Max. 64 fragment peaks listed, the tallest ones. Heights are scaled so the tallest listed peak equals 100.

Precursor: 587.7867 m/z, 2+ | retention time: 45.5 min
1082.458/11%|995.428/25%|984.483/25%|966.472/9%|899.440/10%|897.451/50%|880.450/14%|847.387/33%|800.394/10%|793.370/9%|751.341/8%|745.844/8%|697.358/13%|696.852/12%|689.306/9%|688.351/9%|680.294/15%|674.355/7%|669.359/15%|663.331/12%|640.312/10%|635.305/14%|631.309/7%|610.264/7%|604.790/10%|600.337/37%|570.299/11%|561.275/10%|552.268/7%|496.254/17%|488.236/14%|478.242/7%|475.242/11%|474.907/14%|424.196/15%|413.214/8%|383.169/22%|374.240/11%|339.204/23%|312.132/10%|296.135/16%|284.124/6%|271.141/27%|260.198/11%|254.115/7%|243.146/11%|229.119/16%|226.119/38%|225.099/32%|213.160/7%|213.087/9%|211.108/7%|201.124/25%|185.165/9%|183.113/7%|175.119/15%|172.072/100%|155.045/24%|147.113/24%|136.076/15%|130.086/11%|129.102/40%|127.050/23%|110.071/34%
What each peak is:
* 129.10 = y1-H2O
* 130.09 = y1-NH3
* 147.11 = y1
* 201.12 = a2
* 211.11 = b2-H2O
* 229.12 = b2
* 424.20 = y7^2
* 488.24 = y4
* 635.31 = y5
* 847.39 = y7
Suggested sequence: EVVPDFPEDK
Assignment confidence: probable, 90%
Formula: C53H79N11O19; Theoretical neutral mass: 1173.5554 Da; Precursor error: +3.0 ppm; Share of listed intensity explained: 18%; Bonds covered: 5 of 9; Observed mass: 1173.559 Da

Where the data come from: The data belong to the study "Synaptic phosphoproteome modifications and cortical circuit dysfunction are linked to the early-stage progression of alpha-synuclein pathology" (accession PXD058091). Derived from Mus musculus. Conditions of this sample: strain: C57; material: sensorimotor cortex homogenate; treatment: alpha-synuclein preformed fibrils; time: 3 months post-injection; extract: phosphopeptide enrichment (PolyMAC). The proteins had been digested by trypsin. Tandem mass spectra were obtained on Orbitrap Fusion Lumos by means of HCD fragmentation.